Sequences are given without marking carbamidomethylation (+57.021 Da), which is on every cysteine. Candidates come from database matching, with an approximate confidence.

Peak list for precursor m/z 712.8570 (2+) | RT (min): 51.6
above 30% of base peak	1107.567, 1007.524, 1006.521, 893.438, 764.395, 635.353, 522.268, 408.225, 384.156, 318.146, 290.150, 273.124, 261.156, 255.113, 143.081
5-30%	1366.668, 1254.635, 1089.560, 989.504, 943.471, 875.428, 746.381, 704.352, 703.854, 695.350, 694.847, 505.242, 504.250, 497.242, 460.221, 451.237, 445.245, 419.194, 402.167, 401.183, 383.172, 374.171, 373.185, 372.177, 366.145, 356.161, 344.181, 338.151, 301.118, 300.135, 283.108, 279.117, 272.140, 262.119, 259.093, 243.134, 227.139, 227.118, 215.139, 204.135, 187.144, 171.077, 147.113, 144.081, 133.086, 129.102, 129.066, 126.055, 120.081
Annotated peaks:
147.113,y1
204.135,y2
261.156,y3
408.225,y4
522.268,y5
635.353,y6
764.395,y7
893.438,y8
1006.521,y9
1107.567,y10
1254.635,y11
171.077,b1
318.146,b2
419.194,b3
129.102,y1-H2O
505.242,y5-NH3
746.381,y7-H2O
875.428,y8-H2O
989.504,y9-NH3
1089.560,y10-H2O
300.135,b2-H2O
301.118,b2-NH3
401.183,b3-H2O
402.167,b3-NH3
143.081,a1
290.150,a2
703.854,prec-H2O(2+)
187.144,int(TL-CO)
215.139,int(TL)
243.134,int(LE)
259.093,int(EE)
262.119,int(NF)
344.181,int(TLE)
372.177,int(LEE)
120.081,imm F
704.352,prec-H2O(2+)+i
1007.524,y9+i
Plausible peptides:
* (ac)-QFTLEELNFGGK (likely)

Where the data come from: Origin (species): Prevotella intermedia ATCC 25611 = DSM 20706. The sample: strain: ATCC 25611. Digested with trypsin. Acquired on Orbitrap Fusion Lumos.